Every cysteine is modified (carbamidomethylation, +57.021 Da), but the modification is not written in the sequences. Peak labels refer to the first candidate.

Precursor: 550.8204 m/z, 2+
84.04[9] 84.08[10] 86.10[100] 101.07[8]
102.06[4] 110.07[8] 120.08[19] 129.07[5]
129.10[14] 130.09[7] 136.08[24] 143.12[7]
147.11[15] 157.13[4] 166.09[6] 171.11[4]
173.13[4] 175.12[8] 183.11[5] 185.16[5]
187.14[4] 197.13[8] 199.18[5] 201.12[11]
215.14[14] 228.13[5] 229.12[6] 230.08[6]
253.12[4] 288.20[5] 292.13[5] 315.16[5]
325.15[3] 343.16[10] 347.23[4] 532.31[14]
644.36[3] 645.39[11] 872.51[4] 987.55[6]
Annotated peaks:
  86.10 immonium L/I
  147.11 y(1)
  129.10 y(1)-H2O
  532.31 y(6)
  201.12 a(2)
  645.39 y(7)
  84.08 immonium K-NH3
  343.16 b(4)
  101.07 GA-CO internal
  130.09 y(1)-NH3
  143.12 GL-CO internal
  229.12 b(2)
  987.55 y(11)
  230.08 DGG internal
  129.07 GA internal
  315.16 a(4)
  228.13 GGL internal
  347.23 y(3)
  171.11 GL internal
  872.51 y(10)
  325.15 b(4)-H2O
First choice: IDGGLIGGASLK
Confidence: almost certain
Could also be: -
Chemical formula: C48H85N13O16; Calculated monoisotopic mass: 1099.6237 Da; Cleavages seen: 7 of 11; Precursor neutral mass: 1099.626 Da; Specificity: one end was not made by the enzyme; Residues the ladder does not order: G7-A9, S10-L11

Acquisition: Conditions of this sample: organism: human gut metagenome; material: feces. For digestion, trypsin was used. Spectra from Q Exactive HF.